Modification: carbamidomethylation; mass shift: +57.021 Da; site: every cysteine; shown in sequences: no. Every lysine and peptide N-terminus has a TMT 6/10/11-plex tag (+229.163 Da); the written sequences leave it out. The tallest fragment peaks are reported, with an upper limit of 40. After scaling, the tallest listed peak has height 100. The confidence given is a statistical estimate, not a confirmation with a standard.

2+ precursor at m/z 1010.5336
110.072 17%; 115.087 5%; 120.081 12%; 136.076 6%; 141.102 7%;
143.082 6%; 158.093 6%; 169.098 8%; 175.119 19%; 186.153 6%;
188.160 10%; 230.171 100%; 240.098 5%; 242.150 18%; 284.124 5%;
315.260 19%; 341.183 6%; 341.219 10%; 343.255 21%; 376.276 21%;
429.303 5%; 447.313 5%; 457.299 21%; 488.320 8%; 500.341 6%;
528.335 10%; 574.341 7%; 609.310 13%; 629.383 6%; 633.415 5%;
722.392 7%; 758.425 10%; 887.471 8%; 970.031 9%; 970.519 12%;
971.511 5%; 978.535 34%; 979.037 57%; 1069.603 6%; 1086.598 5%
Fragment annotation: 158.093 (y1-NH3) | 175.119 (y1) | 230.171 (whole tag) | 315.260 (a1) | 343.255 (b1) | 429.303 (a2) | 457.299 (b2) | 488.320 (y4) | 500.341 (a3) | 528.335 (b3) | 629.383 (b4) | 758.425 (b5) | 887.471 (b6) | 978.535 (parent-CH4SO²⁺) | 979.037 (parent-CH4SO²⁺ M+1) | 1069.603 (y9-CH4SO)
Proposed peptide: LNATEEM(+15.99)LQQELLSR
Est. probability: 0.99
Also possible: none
Modifications: oxidation on M7
Formula: C82[13C]4H147N22[15N]O30S
Theoretical neutral mass: 2019.0509 Da
Error: +0.8 ppm
Intensity explained: 62%
Source protein: Liprin-beta-1 (Ppfibp1, Q8C8U0)
Protein positions: 148-162
Species: Mus musculus
Measured neutral mass: 2019.053 Da

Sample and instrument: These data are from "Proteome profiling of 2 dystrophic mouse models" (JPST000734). The material is from Mus musculus. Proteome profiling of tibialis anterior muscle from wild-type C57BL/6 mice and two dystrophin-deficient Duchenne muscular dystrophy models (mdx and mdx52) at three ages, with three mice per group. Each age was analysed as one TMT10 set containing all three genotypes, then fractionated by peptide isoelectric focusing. Enzyme: trypsin. Setup: Q Exactive, HCD.